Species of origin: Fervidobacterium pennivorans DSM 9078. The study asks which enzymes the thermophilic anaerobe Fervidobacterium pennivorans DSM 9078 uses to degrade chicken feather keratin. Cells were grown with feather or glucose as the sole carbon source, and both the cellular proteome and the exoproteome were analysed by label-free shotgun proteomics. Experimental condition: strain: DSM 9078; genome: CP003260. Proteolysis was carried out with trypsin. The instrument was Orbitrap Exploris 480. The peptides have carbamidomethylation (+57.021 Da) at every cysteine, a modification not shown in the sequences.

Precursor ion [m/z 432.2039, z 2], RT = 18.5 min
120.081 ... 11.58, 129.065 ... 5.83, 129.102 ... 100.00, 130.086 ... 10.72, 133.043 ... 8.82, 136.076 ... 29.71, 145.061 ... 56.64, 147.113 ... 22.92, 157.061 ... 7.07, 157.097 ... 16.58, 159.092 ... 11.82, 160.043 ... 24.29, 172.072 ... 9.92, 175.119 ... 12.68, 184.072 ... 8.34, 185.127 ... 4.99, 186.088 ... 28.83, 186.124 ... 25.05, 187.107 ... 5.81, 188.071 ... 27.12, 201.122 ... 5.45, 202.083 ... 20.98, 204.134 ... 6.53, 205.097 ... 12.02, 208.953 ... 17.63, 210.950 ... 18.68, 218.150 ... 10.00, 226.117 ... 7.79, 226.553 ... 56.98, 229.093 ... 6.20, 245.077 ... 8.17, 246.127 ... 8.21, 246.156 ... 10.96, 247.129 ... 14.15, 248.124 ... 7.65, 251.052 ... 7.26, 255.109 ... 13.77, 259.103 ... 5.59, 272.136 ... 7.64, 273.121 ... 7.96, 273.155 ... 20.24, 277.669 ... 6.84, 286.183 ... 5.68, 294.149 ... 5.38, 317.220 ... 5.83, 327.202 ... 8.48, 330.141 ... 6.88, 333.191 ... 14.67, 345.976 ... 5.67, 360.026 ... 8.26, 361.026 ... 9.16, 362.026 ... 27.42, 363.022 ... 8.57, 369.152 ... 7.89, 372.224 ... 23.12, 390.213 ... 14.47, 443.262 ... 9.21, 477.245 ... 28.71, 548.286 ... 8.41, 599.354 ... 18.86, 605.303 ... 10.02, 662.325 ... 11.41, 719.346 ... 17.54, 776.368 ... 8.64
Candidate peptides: {"SGGGGASGKW": "99%"}
Modified residues: none | Molecular formula: C36H54N12O13 | Calculated mass: 862.3933 Da | Precursor mass error: -0.1 ppm | Share of listed intensity explained: 32% | Bond coverage: 9 of 9 | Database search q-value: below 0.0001 | From protein: Beta-propeller domain-containing protein, methanol dehydrogenase (Ferpe_1857, H9UEG4) | Residues: 238-247 | Order taken from the database: none
Peak identities: 205.097 [y(1)+], 333.191 [y(2)+], 390.213 [y(3)+], 477.245 [y(4)+], 548.286 [y(5)+], 605.303 [y(6)+], 662.325 [y(7)+], 719.346 [y(8)+], 776.368 [y(9)+], 145.061 [b(2)+], 202.083 [b(3)+], 259.103 [b(4)+], 294.149 [y(6)-H2O++], 184.072 [b(3)-H2O+], 369.152 [b(6)-H2O+], 172.072 [internal GGG], 186.088 [internal GGA], 229.093 [internal GGGG], 273.121 [internal GGAS], 273.155 [internal SGK], 159.092 [W immonium]